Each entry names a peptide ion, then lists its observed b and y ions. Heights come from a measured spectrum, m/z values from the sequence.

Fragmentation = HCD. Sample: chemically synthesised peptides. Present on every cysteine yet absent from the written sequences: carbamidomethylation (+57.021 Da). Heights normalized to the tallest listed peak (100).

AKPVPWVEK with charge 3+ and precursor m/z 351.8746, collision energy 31
147.113|100.00% (y1) / 188.116|1.77% (y3^2) / 200.139|20.31% (b2) / 247.160|5.96% (b5^2) / 276.155|46.58% (y2) /
297.192|15.45% (b3) / 329.682|38.62% (y5^2) / 375.224|64.01% (y3) / 396.261|24.21% (b4) / 427.742|7.03% (y7^2) /
491.790|4.10% (y8^2) / 493.313|8.62% (b5) / 561.303|57.52% (y4) / 658.356|59.42% (y5) / 679.393|5.96% (b6) /
854.477|1.03% (y7)

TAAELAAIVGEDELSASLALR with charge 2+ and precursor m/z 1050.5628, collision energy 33
173.092|7.26% (b2) / 175.119|16.08% (y1) / 244.129|11.05% (b3) / 288.203|2.57% (y2) / 359.240|4.47% (y3) /
373.172|12.60% (b4) / 472.324|2.83% (y4) / 486.256|6.20% (b5) / 557.293|13.90% (b6) / 559.356|5.63% (y5) /
628.330|28.32% (b7) / 630.393|5.91% (y6) / 717.425|10.81% (y7) / 741.414|6.03% (b8) / 830.509|9.61% (y8) /
959.552|16.56% (y9) / 1074.579|16.19% (y10) / 1203.622|15.54% (y11) / 1260.643|100.00% (y12) / 1359.711|77.64% (y13) /
1472.796|34.89% (y14) / 1543.833|34.89% (y15) / 1614.870|21.18% (y16) / 1727.954|4.37% (y17)

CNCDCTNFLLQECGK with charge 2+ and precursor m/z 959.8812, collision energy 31
147.113|37.92% (y1) / 204.134|36.21% (y2) / 275.081|55.13% (b2) / 364.165|79.10% (y3) / 424.221|1.47% (y7^2) /
435.112|39.28% (b3) / 493.208|100.00% (y4) / 550.138|14.00% (b4) / 621.266|71.19% (y5) / 710.169|5.55% (b5) /
734.350|98.24% (y6) / 847.434|53.47% (y7) / 925.260|2.87% (b7) / 994.503|18.29% (y8) / 1108.546|21.85% (y9) /
1185.412|1.85% (b9) / 1209.593|26.44% (y10) / 1298.496|3.29% (b10) / 1369.624|11.69% (y11) / 1484.651|15.92% (y12)

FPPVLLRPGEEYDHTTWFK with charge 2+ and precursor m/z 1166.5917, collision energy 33
147.113|18.37% (y1) / 245.128|37.72% (b2) / 294.181|70.21% (y2) / 480.261|46.39% (y3) / 554.334|12.48% (b5) /
581.308|31.74% (y4) / 682.356|14.14% (y5) / 819.415|26.83% (y6) / 823.519|31.52% (b7) / 825.917|23.16% (b14^2) /
1020.005|19.63% (b17^2) / 1106.636|20.08% (b10) / 1398.742|20.37% (b12) / 1513.769|100.00% (b13)

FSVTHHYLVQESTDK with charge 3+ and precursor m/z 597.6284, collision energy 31
147.113|60.06% (y1) / 235.108|52.15% (b2) / 262.140|28.64% (y2) / 334.176|0.37% (b3) / 354.164|0.91% (y6^2) /
355.174|13.22% (b6^2) / 363.187|19.70% (y3) / 403.698|1.77% (y7^2) / 435.224|6.88% (b4) / 436.706|18.86% (b7^2) /
450.219|38.60% (y4) / 493.248|28.52% (b8^2) / 542.782|14.37% (b9^2) / 572.283|11.18% (b5) / 579.262|52.15% (y5) /
606.812|0.41% (b10^2) / 610.301|31.84% (y10^2) / 671.333|3.20% (b11^2) / 678.831|31.54% (y11^2) / 707.321|43.80% (y6) /
709.342|28.47% (b6) / 729.355|44.04% (y12^2) / 778.889|34.30% (y13^2) / 806.389|49.61% (y7) / 822.405|100.00% (y14^2) /
872.405|14.42% (b7) / 919.473|31.03% (y8) / 985.489|11.49% (b8) / 1082.536|35.64% (y9) / 1084.557|16.74% (b9) /
1219.595|31.05% (y10)

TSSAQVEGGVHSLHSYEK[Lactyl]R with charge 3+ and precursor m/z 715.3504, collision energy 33
175.119|14.58% (y1) / 189.087|29.64% (b2) / 276.119|9.60% (b3) / 347.156|8.17% (b4) / 375.235|30.79% (y2) /
446.220|10.27% (y6^2) / 475.215|6.81% (b5) / 504.278|6.67% (y3) / 546.278|7.29% (y8^2) / 574.283|3.54% (b6) /
614.807|37.45% (y9^2) / 664.341|4.99% (y10^2) / 667.341|13.65% (y4) / 692.852|12.76% (y11^2) / 721.363|61.08% (y12^2) /
754.373|44.36% (y5) / 785.884|74.56% (y13^2) / 835.418|92.68% (y14^2) / 891.432|100.00% (y6) / 899.448|24.66% (y15^2) /
934.966|20.61% (y16^2) / 978.482|33.67% (y17^2) / 1004.516|25.83% (y7) / 1021.998|7.97% (y18^2) / 1091.548|53.91% (y8) /
1228.607|31.01% (y9) / 1327.675|2.64% (y10) / 1384.697|4.21% (y11) / 1441.718|8.94% (y12) / 1570.761|7.57% (y13) /
1669.829|3.11% (y14)